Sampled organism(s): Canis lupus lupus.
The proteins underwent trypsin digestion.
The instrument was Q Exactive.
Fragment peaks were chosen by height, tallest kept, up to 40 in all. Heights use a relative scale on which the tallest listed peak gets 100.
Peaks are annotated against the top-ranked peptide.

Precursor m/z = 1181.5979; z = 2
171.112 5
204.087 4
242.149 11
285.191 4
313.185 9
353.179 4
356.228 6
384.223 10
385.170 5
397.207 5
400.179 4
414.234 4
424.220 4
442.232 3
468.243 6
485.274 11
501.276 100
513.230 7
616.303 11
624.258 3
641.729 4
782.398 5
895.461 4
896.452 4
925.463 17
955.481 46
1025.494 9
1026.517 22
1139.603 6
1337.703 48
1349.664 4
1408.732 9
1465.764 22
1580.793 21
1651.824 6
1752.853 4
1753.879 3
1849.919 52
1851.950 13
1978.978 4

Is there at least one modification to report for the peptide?
Yes, namely deamidation on N10.

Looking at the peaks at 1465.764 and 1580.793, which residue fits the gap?
A gap of 115.029 fits asparagine (N) with deamidation, residue mass 115.027.

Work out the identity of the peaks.
b2 = 171.112, b3 = 242.149, a4 = 285.191, b4 = 313.185, a5 = 356.228, b5 = 384.223, int PTAN[Deamidated] = 385.170, y5 = 501.276, int PTAN[Deamidated]GA = 513.230, y6 = 616.303, b9 = 782.398, y19(2+) = 925.463, y9 = 955.481, b12 = 1025.494, y10 = 1026.517, y11 = 1139.603, y13 = 1337.703, y14 = 1408.732, y15 = 1465.764, y16 = 1580.793, y17 = 1651.824, y18 = 1752.853, y19 = 1849.919, y20 = 1978.978

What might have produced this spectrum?
GLAAAEPTAN[Deamidated]GAPTLAPLEDPGATR
Certainty: 99%

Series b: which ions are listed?
b2, b3, b4, b5, b9 and b12.

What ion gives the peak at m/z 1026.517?
m/z 1026.517 is y10: the last 10 residues (APLEDPGATR), charge 1+.